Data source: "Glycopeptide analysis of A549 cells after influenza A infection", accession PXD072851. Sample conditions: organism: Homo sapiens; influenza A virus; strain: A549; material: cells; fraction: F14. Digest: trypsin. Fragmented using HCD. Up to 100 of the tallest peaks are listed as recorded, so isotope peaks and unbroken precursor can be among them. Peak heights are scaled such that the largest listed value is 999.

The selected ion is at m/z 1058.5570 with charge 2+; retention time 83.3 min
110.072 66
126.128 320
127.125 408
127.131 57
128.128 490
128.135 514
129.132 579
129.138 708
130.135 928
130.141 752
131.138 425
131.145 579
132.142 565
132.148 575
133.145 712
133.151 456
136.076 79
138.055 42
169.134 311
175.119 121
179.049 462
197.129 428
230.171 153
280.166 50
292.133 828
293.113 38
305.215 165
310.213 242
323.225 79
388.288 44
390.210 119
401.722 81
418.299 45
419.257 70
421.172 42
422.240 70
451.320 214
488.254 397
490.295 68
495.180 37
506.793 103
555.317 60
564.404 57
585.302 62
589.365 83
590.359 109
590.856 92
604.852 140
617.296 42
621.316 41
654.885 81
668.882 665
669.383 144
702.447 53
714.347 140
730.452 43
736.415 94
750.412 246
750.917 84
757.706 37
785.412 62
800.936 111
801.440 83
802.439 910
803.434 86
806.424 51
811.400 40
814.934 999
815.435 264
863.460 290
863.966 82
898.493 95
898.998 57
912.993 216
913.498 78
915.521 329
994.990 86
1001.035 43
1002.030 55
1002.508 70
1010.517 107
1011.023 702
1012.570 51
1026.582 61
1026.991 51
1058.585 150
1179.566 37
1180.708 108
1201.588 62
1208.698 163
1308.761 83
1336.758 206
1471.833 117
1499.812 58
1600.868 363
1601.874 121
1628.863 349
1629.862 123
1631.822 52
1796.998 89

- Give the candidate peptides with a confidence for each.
  [TMTpro]-ERPDLPPVQYEPVLC[Carbamidomethyl] (highly likely); else [TMTpro]-REPDLPPVQYEPVLC[Carbamidomethyl] (less likely)

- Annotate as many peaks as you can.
  b11++ = 814.934, tag reporter = 130.135, b4+ = 802.439, y2+ = 292.133, tag reporter = 130.141, tag reporter = 133.145, tag reporter = 129.138, b9++ = 668.882, tag reporter = 129.132, tag reporter = 131.145, tag reporter = 132.148, tag reporter = 132.142, tag reporter = 128.135, tag reporter = 128.128, y1+ = 179.049, tag reporter = 133.151, int PV = 197.129, tag reporter = 131.138, tag reporter = 127.125, y4+ = 488.254, a11+ = 1600.868, b11+ = 1628.863, b5+ = 915.521, tag reporter = 126.128, int PV-CO = 169.134, b12++ = 863.460, b11++ isotope = 815.435, b10++ = 750.412, int PVL = 310.213, b13++ = 912.993, b9+ = 1336.758, tag ion = 305.215, b8+ = 1208.698, b9++ isotope = 669.383, b8++ = 604.852, int PPVQYE = 714.347, b11+ isotope = 1629.862, a11+ isotope = 1601.874, b2+ = 590.359, a8+ = 1180.708, b5-NH3+ = 898.493, b10++ isotope = 750.917, a9+ = 1308.761, b12++ isotope = 863.966, immonium Y = 136.076, b13++ isotope = 913.498, int PPVQ = 422.240, b4-NH3+ = 785.412, y10+ = 1201.588, int PPVQY = 585.302, b7++ = 555.317, b10+ = 1499.812, tag reporter = 127.131, b6+ = 1012.570, b11-NH3++ = 806.424, y5+ = 617.296, int QYE = 421.172, int YE = 293.113

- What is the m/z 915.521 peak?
  At m/z 915.521 the ion is b5+, which denotes the first 5 residues (ERPDL), charge 1+.

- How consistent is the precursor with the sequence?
  The error is 0.0 ppm relative to the theoretical m/z of 1058.5570.

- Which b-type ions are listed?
  b2, b4, b5, b6, b7, b8, b9, b10, b11, b12 and b13.

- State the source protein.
  Protein transport protein Sec23B (SEC23B, Q15437, Homo sapiens), residues 47 to 61.